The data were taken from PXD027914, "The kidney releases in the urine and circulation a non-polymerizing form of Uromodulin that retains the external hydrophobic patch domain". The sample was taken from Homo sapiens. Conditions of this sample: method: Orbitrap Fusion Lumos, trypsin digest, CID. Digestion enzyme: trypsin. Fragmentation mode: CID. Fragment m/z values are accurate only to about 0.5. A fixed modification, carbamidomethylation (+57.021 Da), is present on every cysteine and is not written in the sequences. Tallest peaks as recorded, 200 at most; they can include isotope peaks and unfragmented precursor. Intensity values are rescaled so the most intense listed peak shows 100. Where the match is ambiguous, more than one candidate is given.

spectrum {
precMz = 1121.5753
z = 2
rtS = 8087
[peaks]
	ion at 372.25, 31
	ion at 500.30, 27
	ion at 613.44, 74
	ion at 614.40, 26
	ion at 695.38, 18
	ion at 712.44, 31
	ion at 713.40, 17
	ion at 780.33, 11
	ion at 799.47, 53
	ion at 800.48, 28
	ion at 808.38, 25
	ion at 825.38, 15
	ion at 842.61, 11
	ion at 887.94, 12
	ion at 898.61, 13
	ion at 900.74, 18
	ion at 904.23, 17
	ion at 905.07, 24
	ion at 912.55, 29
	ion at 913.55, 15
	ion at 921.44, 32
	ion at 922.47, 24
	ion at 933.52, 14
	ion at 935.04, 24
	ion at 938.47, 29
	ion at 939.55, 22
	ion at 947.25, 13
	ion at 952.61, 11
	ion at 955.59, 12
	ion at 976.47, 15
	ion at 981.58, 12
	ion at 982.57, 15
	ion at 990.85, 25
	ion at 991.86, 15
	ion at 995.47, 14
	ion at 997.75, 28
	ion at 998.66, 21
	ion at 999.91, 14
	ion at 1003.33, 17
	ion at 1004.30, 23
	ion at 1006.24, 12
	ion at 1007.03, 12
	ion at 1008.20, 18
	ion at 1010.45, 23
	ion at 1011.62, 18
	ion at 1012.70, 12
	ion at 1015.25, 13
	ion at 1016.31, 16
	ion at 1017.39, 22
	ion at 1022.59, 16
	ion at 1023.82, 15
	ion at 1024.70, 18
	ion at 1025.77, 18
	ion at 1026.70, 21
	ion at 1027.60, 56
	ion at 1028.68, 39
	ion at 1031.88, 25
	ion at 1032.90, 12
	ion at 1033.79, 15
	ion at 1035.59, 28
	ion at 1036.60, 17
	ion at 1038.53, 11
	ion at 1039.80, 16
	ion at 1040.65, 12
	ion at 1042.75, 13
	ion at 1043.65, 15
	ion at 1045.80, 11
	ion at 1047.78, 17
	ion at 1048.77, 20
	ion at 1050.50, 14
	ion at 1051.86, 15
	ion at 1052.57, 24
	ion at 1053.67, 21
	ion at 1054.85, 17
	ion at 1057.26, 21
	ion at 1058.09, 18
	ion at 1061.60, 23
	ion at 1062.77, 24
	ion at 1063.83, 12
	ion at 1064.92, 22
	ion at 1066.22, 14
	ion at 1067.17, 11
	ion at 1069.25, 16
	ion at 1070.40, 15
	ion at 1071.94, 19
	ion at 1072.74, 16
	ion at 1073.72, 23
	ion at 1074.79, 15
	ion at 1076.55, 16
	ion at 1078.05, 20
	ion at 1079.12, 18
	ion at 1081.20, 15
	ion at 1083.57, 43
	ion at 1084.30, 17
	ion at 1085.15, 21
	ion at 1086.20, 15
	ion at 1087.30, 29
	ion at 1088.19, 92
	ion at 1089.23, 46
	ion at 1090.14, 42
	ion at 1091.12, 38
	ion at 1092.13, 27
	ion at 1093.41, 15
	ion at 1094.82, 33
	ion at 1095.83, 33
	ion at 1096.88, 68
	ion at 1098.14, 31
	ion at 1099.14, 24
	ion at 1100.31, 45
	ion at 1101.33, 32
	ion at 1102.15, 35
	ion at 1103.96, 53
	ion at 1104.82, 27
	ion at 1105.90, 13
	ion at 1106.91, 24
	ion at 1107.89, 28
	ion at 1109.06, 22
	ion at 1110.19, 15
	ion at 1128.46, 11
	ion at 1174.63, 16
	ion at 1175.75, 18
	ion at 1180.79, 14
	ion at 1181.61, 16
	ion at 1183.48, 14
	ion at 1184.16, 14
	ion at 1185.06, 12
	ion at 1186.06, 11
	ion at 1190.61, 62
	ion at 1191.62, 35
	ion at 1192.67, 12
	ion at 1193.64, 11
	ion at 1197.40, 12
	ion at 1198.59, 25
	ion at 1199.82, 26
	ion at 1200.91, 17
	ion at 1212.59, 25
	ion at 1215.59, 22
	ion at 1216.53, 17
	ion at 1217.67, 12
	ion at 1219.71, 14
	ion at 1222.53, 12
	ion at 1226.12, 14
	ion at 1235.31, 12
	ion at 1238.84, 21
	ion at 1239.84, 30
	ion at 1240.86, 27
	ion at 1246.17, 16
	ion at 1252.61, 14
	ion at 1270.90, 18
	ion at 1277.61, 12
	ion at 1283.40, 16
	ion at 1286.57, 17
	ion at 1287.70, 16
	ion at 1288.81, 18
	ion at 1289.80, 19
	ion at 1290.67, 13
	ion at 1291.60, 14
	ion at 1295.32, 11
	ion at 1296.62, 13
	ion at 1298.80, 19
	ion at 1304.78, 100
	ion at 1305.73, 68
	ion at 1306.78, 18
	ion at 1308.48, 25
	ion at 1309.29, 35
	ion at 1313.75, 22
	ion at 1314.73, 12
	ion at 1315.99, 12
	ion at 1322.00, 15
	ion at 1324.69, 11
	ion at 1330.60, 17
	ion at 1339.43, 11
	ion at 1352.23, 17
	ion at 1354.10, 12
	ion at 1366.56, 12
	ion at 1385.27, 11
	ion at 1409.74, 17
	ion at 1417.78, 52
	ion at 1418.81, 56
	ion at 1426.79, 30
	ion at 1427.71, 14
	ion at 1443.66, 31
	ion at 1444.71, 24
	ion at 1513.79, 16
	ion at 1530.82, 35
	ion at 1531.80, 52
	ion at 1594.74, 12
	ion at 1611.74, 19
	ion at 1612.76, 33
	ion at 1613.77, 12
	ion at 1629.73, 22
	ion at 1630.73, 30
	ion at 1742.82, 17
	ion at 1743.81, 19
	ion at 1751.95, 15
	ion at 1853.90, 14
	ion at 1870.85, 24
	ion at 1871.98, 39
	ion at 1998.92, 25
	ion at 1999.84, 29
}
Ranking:
- VYNDGYLLNYDLSVLQKPQ - firm
PTMs: none
Molecular formula: C103H156N24O32
Theoretical neutral mass: 2241.1317 Da
Backbone bonds with an ion: 11 of 18
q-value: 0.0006
Taxon: Homo sapiens
Measured neutral mass: 2241.136 Da
Order not fixed by the main ion series: V1-Y6, K17-Q19
Assignments: y3 (372.25) | y4 (500.30) | y5 (613.44) | y5 isotope (614.40) | b6-NH3 or y6-NH3 (695.38) | y6 (712.44) | y6 isotope (713.40) | y7 (799.47) | y7 isotope (800.48) | b7-NH3 (808.38) | b7 (825.38) | y8 (912.55) | y8 isotope (913.55) | b8-NH3 (921.44) | b8 (938.47) | b8 isotope (939.55) | y9 (1027.60) | y9 isotope (1028.68) | b9 (1052.57) | y10 (1190.61) | y10 isotope (1191.62) | b10-NH3 (1198.59) | b10 (1215.59) | b10 isotope (1216.53) | y11 (1304.78) | y11 isotope (1305.73) | b11 (1330.60) | y12 (1417.78) | y12 isotope (1418.81) | b12 (1443.66) | b12 isotope (1444.71) | y13-NH3 or b13-NH3 (1513.79) | y13 (1530.82) | b14-H2O (1611.74) | b14-NH3 (1612.76) | b14-NH3 isotope (1613.77) | b14 (1629.73) | b15 (1742.82) | b15 isotope (1743.81) | b16-NH3 (1853.90) | b16 (1870.85)